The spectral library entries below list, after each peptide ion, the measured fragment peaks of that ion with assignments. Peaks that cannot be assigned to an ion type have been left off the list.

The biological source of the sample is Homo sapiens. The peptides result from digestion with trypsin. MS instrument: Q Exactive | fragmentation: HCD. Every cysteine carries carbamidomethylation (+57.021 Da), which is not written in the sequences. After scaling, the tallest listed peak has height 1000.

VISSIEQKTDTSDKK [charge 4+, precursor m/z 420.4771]
<peaks>
185.165 [1000] = a2
201.124 [139] = int(IS)
213.160 [215] = b2
243.134 [107] = int(IE)
275.208 [536] = y2
477.268 [131] = y4
516.771 [187] = y9-H2O++
517.265 [325] = y9-NH3++
578.317 [247] = y5
581.293 [781] = y10-H2O++
590.297 [502] = y10++
646.839 [513] = y11++
690.358 [299] = y12++
690.855 [304] = y12++ isotope
693.341 [218] = y6
733.872 [402] = y13++
794.390 [364] = y7
922.486 [255] = y8
</peaks>
P(correct): 0.99